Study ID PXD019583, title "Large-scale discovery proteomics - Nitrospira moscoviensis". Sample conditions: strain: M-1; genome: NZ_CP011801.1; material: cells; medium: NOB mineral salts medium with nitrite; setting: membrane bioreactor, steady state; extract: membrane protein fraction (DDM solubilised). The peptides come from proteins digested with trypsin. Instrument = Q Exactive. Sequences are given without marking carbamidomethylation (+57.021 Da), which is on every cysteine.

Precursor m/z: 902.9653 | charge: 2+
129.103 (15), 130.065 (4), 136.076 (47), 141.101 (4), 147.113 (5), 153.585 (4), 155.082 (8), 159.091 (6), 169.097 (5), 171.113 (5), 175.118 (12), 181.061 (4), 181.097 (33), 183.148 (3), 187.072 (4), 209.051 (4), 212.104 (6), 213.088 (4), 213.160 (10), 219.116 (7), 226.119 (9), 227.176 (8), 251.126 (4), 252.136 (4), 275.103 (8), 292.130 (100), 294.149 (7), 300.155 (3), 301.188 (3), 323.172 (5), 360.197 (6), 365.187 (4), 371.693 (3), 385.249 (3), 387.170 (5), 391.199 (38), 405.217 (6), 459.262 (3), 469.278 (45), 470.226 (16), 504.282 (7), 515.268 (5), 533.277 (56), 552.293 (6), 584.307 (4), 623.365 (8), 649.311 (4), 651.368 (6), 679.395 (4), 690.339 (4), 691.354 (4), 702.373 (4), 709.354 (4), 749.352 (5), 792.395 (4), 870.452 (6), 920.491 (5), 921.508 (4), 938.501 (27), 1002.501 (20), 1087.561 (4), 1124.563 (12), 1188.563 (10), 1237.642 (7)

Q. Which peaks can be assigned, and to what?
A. 147.113 y1; 294.149 y2; 365.187 y3; 533.277 y5; 749.352 y7; 1002.501 y10; 1188.563 y12; 292.130 b2; 391.199 b3; 504.282 b4; 129.103 y1-18; 301.188 y3-64; 469.278 y5-64; 584.307 y6-64; 938.501 y10-64; 1124.563 y12-64; 1237.642 y13-64; 275.103 b2-17; 141.101 int PA-28; 155.082 int PG; 169.097 int PA; 171.113 int LG; 187.072 int GE; 213.088 int DP; 213.160 int VL; 227.176 int LL; 300.155 int LGE; 387.170 int PAAM(+15.99); 470.226 int PGVTD; 136.076 Imm-Y

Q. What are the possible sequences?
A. {"YQVLLGEPGVTDPAAM(+15.99)K": "99%"}

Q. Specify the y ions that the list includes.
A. y1, y2, y3, y5, y7, y10 and y12.

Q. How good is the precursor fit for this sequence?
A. The theoretical m/z is 902.9611, which gives an error of +4.6 ppm.

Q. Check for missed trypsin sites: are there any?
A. None.